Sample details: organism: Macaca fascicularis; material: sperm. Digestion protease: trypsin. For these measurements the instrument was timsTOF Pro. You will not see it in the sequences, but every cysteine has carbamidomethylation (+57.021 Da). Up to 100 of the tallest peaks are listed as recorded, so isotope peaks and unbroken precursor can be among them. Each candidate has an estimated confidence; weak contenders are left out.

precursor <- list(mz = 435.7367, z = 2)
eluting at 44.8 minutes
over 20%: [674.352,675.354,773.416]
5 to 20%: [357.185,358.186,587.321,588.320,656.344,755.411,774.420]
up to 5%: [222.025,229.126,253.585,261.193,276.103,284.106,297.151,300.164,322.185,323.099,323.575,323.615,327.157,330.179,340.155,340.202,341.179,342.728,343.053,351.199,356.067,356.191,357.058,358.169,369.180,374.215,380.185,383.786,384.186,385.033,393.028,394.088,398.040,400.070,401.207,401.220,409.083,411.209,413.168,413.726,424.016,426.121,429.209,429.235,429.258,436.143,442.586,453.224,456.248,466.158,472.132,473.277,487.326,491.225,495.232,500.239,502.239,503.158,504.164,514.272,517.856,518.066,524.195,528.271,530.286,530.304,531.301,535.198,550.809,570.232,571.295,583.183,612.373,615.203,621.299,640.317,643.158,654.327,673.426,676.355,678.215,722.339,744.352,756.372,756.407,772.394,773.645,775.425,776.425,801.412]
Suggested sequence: PVSGGVGAAR - 0.99
Elemental formula: C36H63N13O12
Matched intensity: 53%
Backbone bonds with an ion: 6 of 9
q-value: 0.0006
Precursor neutral mass: 869.459 Da
Cleavage: one end was not made by the enzyme
Order taken from the database: G7-R10
Peak identities: 229.126 y2-NH3, 300.164 y3-NH3, 341.179 b4, 357.185 y4-NH3, 374.215 y4, 380.185 b5-H2O, 456.248 y5-NH3, 473.277 y5, 530.304 y6, 587.321 y7, 656.344 y8-H2O, 674.352 y8, 675.354 y8 13C, 676.355 y8 13C2, 755.411 y9-H2O, 756.407 y9-H2O 13C, 773.416 y9, 774.420 y9 13C, 775.425 y9 13C2, 776.425 y9 13C3